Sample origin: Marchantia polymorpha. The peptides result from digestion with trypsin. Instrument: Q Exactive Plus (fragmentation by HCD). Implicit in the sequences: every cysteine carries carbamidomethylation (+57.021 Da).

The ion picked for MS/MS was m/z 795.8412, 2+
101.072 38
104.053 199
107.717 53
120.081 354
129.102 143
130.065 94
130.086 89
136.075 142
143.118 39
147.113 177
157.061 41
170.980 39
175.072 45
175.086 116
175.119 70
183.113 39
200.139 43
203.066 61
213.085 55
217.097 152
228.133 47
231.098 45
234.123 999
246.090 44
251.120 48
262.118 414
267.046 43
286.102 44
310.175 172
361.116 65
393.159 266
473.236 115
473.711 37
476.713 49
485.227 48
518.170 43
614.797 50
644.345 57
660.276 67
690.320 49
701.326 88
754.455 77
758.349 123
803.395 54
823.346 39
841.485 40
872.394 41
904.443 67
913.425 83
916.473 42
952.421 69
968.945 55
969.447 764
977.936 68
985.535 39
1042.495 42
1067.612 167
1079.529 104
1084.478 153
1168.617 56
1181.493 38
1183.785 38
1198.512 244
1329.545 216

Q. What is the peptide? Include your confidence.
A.
1) NFMNDPNGPMYYK, probability 0.99

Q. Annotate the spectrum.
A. {"y1": 147.113, "y2": 310.175, "y3": 473.236, "y5": 701.326, "y6": 758.349, "y7": 872.394, "y8": 969.447, "y8++": 485.227, "y9": 1084.478, "y10": 1198.512, "y11": 1329.545, "b2": 262.118, "b3": 393.159, "y1-H2O": 129.102, "y1-NH3": 130.086, "y8-NH3": 952.421, "y8-NH3++": 476.713, "y10-NH3": 1181.493, "a2": 234.123, "int. DP": 213.085, "int. MN": 246.090, "int. MND": 361.116, "int. PNGPMY": 660.276, "immonium M": 104.053, "immonium F": 120.081, "immonium Y": 136.075}

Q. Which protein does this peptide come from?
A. Uncharacterized protein (AXG93_4343s1510, A0A176VVR0), residues 140 to 152.

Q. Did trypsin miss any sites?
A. No, none.

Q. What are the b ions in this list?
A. b2 and b3.

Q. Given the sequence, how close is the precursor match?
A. theoretical_mz=795.8394; error=+2.2 ppm.